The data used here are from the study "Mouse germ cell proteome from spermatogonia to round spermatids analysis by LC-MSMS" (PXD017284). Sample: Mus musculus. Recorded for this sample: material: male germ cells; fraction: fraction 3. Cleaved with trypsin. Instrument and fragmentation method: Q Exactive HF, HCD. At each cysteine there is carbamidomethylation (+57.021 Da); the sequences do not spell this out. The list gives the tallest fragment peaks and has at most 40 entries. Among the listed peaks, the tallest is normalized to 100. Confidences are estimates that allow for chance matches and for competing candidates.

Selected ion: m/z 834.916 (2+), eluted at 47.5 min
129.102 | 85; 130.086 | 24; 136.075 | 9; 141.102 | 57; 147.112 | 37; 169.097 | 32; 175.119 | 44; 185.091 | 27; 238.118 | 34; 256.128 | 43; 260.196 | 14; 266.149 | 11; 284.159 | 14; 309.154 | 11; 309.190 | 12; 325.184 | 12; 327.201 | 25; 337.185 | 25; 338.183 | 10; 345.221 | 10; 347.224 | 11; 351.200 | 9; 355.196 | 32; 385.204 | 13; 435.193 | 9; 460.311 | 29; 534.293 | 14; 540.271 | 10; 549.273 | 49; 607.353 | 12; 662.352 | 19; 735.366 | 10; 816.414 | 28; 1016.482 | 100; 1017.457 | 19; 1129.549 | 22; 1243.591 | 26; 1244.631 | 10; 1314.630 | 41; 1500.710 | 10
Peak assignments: 147.112 y1, 260.196 y2, 347.224 y3, 460.311 y4, 735.366 y6, 1016.482 y9, 1129.549 y10, 1243.591 y11, 1314.630 y12, 169.097 b2, 256.128 b3, 355.196 b4, 540.271 b6, 129.102 y1-H2O, 130.086 y1-NH3, 238.118 b3-H2O, 337.185 b4-H2O, 141.102 a2, 327.201 a4, 185.091 internal PS, 266.149 internal PSV-H2O, 284.159 internal PSV
Match: APSVANIGSHCDLSLK 99%
Elemental formula: C70H117N21O24S
Calculated monoisotopic mass: 1667.8301 Da
Intensity explained: 70%
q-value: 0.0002
Protein's organism: Mus musculus
Order not fixed by the main ion series: A1-P2, G8-H10, C11-D12